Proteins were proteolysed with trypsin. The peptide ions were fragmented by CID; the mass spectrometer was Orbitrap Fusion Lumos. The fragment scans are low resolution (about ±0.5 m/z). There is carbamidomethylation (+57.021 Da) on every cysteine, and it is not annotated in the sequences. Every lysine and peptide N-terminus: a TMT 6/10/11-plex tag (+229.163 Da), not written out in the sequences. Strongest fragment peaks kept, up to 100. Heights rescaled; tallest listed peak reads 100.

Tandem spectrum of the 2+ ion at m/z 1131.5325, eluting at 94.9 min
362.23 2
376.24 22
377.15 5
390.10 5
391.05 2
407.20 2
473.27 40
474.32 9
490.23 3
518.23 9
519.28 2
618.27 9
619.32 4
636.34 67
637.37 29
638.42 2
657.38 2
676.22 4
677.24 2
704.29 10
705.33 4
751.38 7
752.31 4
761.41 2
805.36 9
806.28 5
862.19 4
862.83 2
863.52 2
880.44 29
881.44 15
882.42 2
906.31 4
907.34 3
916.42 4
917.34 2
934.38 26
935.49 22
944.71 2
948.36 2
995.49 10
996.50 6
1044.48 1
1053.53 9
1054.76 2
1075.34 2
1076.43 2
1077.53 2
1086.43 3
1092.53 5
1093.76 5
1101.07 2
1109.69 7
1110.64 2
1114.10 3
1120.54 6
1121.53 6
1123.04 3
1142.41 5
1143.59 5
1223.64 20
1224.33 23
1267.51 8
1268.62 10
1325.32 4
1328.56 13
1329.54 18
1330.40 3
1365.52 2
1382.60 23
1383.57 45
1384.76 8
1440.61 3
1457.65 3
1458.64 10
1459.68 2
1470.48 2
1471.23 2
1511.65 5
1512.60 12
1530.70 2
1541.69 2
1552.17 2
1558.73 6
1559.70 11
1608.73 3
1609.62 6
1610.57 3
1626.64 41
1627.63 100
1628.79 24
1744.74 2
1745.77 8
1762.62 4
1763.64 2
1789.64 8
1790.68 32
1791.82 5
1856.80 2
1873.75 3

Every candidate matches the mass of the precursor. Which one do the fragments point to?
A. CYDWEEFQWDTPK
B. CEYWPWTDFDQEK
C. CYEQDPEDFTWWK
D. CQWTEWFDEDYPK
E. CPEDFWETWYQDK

CQWTEWFDEDYPK, candidate D. Match counts for b and y ions: 5 for A, 3 for B, 3 for C, 22 for D and 4 for E.

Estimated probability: 99%
Identified fragments: a1 = 362.23; y1 = 376.24; y1 iso1 = 377.15; b1 = 390.10; b1 iso1 = 391.05; y2 = 473.27; y2 iso1 = 474.32; a2 = 490.23; b2 = 518.23; b2 iso1 = 519.28; y3-18 = 618.27; y3 = 636.34; y3 iso1 = 637.37; a3 = 676.22; b3 = 704.29; b3 iso1 = 705.33; y4 = 751.38; y4 iso1 = 752.31; b4 = 805.36; b4 iso1 = 806.28; y5 = 880.44; y5 iso1 = 881.44; a5 = 906.31; b5-18 = 916.42; b5 = 934.38; y6 = 995.49; y6 iso1 = 996.50; a6 = 1092.53; b6 = 1120.54; y7 = 1142.41; b7 = 1267.51; y8 = 1328.56; b8-17 = 1365.52; b8 = 1382.60; y9-17 = 1440.61; y9 = 1457.65; b9 = 1511.65; y10 = 1558.73; b10-18 = 1608.73; b10-17 = 1609.62; b10-17 iso1 = 1610.57; b10 = 1626.64; b11 = 1789.64